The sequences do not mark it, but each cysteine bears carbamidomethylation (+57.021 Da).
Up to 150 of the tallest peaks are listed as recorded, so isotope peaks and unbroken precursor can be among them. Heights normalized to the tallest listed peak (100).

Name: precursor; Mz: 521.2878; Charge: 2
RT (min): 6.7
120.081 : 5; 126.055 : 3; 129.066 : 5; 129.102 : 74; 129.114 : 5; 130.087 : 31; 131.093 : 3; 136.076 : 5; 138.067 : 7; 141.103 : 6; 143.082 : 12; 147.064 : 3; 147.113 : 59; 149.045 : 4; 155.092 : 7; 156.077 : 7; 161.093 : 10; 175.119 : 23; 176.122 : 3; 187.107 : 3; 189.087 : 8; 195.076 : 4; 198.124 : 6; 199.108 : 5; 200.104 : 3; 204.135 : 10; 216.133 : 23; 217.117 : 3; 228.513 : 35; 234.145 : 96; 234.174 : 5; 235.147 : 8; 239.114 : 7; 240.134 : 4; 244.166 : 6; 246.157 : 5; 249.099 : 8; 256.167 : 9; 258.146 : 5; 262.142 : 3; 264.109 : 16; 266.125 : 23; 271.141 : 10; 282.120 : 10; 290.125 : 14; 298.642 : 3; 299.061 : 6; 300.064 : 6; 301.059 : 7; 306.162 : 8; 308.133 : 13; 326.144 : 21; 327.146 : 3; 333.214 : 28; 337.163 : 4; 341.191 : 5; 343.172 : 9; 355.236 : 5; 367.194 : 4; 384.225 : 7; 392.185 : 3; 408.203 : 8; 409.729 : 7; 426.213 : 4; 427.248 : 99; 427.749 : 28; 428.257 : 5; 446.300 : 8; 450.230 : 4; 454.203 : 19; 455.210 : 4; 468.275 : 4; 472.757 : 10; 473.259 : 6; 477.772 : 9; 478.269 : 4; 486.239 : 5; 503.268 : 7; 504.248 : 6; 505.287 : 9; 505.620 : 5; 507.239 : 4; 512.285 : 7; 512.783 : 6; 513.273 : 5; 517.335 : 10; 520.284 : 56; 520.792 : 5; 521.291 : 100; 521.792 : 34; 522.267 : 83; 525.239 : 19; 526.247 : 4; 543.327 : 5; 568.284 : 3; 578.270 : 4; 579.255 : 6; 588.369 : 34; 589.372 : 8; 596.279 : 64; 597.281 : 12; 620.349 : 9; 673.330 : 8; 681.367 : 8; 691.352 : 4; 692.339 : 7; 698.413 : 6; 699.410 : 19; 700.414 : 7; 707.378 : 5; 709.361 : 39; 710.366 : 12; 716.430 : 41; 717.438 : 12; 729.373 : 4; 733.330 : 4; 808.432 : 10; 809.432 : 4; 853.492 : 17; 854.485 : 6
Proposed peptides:
- STHQAAIVSK	near certain, 99%
Modified residues: none | Explained intensity: 68% | Protein match: Caldesmon (CALD1, Q05682) | Residues: 665-674 | Measured neutral mass: 1040.561 Da | Order not shown by the fragments: none
Assigned peaks: y1 = 147.113 | y2 = 234.145 | y3 = 333.214 | y4 = 446.300 | y5 = 517.335 | y6 = 588.369 | y7 = 716.430 | y8 = 853.492 | y8^2 = 427.248 | y9^2 = 477.772 | b2 = 189.087 | b3 = 326.144 | b4 = 454.203 | b5 = 525.239 | b6 = 596.279 | b6^2 = 298.642 | b7 = 709.361 | b8 = 808.432 | y1-18 = 129.102 | y1-17 = 130.087 | y2-18 = 216.133 | y2-17 = 217.117 | y7-18 = 698.413 | y7-17 = 699.410 | b3-18 = 308.133 | b6-18 = 578.270 | b6-17 = 579.255 | b7-18 = 691.352 | b7-17 = 692.339 | a2 = 161.093 | a4 = 426.213 | a6 = 568.284 | a7 = 681.367 | prec-18^2 = 512.285 | prec^2 = 521.291 | int AA = 143.082 | int VS = 187.107 | int QA = 200.104 | int TH = 239.114 | int AAI = 256.167 | int HQ = 266.125 | int QAA = 271.141 | int HQA = 337.163 | int AAIV = 355.236 | int QAAI = 384.225 | y2 13C = 235.147 | b3 13C = 327.146 | y8^2 13C = 427.749 | b4 13C = 455.210 | prec-18^2 13C = 512.783 | prec^2 13C = 521.792 | b5 13C = 526.247 | y6 13C = 589.372 | b6 13C = 597.281 | y7-17 13C = 700.414 | b7 13C = 710.366 | y7 13C = 717.438 | b8 13C = 809.432

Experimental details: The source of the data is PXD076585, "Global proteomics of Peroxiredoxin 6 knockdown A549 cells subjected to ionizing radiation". The biological material was derived from Homo sapiens. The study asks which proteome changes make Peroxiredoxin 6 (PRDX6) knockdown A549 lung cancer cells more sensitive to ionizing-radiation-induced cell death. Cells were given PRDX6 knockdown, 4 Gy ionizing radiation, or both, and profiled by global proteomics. enzyme=trypsin. For these measurements the instrument was Orbitrap Exploris 480 and fragmentation was done by HCD.